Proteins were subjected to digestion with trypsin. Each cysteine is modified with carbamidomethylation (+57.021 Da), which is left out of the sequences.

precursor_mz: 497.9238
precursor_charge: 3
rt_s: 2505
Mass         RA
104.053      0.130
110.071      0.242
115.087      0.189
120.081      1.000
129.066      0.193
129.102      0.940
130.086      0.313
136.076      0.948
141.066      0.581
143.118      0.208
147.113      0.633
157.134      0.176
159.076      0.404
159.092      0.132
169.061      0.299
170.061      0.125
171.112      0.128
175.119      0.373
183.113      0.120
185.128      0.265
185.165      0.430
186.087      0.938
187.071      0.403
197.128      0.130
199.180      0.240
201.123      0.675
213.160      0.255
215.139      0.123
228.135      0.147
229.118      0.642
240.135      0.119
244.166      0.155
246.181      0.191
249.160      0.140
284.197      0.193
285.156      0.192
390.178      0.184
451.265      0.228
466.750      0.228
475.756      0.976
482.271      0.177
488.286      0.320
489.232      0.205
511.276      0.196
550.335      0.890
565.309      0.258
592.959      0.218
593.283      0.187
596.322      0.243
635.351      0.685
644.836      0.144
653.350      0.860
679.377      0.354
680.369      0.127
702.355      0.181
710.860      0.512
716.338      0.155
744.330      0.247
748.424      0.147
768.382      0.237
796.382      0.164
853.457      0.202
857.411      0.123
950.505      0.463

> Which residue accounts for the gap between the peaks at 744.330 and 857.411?
Difference 113.081, in line with leucine or isoleucine (L/I) (residue mass 113.084).

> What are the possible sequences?
ADNERGTIFNQVK
Estimated confidence: confident
Alternatives: n/a

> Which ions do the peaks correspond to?
immonium F 120.08
y1-H2O 129.10
y11++ 653.35
y5 635.35
y1 147.11
y12++ 710.86
a2 159.08
b2 187.07
y4 488.29
y1-NH3 130.09
b2-H2O 169.06
b7 744.33
y10++ 596.32
y2 246.18
int FNQ 390.18
y12-NH3++ 702.36
y11-NH3++ 644.84
b8 857.41

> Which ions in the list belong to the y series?
y1, y2, y4, y5, y10, y11 and y12.

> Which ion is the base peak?
Ion immonium F is the peak at m/z 120.081: the immonium ion of phenylalanine.

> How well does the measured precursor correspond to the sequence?
Calculated m/z: 497.9232; error: +1.2 ppm.